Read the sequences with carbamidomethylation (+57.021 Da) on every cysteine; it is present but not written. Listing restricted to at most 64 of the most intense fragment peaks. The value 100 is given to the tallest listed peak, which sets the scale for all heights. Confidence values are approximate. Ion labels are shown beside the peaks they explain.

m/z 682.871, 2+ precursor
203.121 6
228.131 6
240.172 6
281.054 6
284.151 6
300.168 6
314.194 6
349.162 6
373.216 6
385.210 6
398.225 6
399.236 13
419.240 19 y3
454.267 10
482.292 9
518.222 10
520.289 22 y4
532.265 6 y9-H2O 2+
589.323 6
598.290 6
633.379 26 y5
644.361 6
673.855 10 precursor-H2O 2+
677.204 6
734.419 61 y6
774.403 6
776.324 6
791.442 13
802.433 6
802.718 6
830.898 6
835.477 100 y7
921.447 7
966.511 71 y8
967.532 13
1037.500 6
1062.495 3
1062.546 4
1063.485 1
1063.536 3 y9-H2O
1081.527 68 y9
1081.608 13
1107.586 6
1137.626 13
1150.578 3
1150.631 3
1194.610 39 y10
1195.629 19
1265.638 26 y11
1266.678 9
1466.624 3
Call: VALDMTTLTIMR
P(correct): 99%
Modified residues: none | Chemical formula: C58H105N15O18S2 | Calculated monoisotopic mass: 1363.7203 Da | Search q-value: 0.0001 | Stretches of unproven order: I10-R12

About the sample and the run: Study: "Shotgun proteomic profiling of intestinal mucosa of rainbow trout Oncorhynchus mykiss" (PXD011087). Source organism: Oncorhynchus mykiss. Sample conditions: material: posterior intestinal mucosa; treatment: mock exposure (sterile tryptic soya broth); time: 3 days post exposure; extract: FASP tryptic digest. Proteolysis was carried out with trypsin. Measurements were performed with TripleTOF 5600 as the instrument.